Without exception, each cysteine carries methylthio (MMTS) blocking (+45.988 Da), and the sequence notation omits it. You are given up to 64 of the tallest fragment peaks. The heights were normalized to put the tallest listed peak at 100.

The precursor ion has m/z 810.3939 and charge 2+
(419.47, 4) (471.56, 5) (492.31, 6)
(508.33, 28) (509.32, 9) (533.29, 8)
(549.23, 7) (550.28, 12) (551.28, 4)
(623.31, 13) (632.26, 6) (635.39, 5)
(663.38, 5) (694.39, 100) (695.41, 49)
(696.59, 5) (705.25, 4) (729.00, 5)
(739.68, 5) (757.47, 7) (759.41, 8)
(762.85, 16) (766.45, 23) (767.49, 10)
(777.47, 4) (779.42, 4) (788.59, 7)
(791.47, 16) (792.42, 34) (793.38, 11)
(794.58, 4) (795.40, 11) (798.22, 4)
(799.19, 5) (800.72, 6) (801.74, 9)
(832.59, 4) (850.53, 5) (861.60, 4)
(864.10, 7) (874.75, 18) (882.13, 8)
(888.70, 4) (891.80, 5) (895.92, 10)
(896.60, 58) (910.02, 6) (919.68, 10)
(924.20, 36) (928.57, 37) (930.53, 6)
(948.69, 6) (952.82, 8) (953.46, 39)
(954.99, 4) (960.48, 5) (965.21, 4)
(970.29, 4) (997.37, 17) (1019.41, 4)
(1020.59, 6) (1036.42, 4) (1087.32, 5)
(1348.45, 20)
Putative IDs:
1. [Gln->pyro-Glu]-QVGQNIDSYVNFPR, high
Intensity explained: 8% | Bond coverage: 4 of 13 | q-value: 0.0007 | Protein: Multifunctional fusion protein (BEMITA_LOCUS764, A0A7S5HGP2) | Residues: 302-315 | Taxon: Bemisia tabaci | Measured neutral mass: 1618.773 Da
Annotation:
* 997.37 = y8
* 623.31 = b6
* 795.40 = y6
* 533.29 = y4
* 492.31 = b5-H2O
* 632.26 = y5
* 777.47 = y6-H2O

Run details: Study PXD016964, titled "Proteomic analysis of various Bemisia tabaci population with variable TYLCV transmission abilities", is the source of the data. The biological material was derived from Bemisia tabaci. Adults ground in liquid nitrogen, TCA-acetone precipitation, urea solubilisation, DTT reduction, MMTS blocking, trypsin digestion, SPE desalting; nanoLC C18 on LTQ Orbitrap Velos, top-10 DDA, triplicate injections with blanks. Recorded for this sample: material: whole adult insects; medium: cotton seedlings. Peptides were produced with trypsin as the protease. Tandem mass spectra were obtained on LTQ Orbitrap Velos. Fragment tolerance: 0.5 m/z.